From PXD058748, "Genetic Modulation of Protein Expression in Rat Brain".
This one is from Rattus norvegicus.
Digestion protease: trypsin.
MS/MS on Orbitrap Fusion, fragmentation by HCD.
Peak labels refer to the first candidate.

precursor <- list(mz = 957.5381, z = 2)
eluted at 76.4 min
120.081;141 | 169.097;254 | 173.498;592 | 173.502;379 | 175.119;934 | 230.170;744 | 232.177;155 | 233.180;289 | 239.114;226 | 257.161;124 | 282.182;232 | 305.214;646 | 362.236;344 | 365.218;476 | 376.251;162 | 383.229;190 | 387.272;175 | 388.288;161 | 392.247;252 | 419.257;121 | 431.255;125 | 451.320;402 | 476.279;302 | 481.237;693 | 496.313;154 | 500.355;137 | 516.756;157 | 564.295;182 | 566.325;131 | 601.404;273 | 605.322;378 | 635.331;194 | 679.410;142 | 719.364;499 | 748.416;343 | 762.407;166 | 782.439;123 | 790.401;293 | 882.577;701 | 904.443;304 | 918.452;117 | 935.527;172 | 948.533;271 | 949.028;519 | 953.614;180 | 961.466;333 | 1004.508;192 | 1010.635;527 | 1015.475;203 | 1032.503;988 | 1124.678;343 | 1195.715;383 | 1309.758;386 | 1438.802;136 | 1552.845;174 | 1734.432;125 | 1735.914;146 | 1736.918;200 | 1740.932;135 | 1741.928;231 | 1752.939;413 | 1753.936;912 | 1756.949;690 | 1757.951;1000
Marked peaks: y1 = 175.12 | y3 = 387.27 | y4 = 500.36 | y5 = 601.40 | y8 = 882.58 | y9 = 953.61 | y10 = 1010.64 | y11 = 1124.68 | y12 = 1195.72 | y13 = 1309.76 | y14 = 1438.80 | y15 = 1552.85 | b1 = 362.24 | b2 = 476.28 | b3 = 605.32 | b4 = 719.36 | b5 = 790.40 | b6 = 904.44 | b7 = 961.47 | b8 = 1032.50 | y2-NH3 = 257.16 | b8-NH3 = 1015.48 | a5 = 762.41 | a8 = 1004.51 | precursor-H2O 2+ = 948.53 | precursor-NH3 2+ = 949.03 | internal-AP = 169.10 | internal-PAI = 282.18 | internal-PAIT = 383.23 | internal-PAITL = 496.31 | intact tag = 305.21
Best match: [+304.2071]-GNENANGAPAITLLVR (99%)
Modified residues: a TMTpro tag on the N-terminus; Elemental formula: C76[13C]7H141N23[15N]2O26; Mass error: -2.0 ppm; Bonds covered: 12 of 15; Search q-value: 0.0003; Protein: FACT complex subunit (Supt16h, D4A4J0); Protein's organism: Rattus norvegicus; Precursor neutral mass: 1913.062 Da; Stretches of unproven order: P9-I11, L14-V15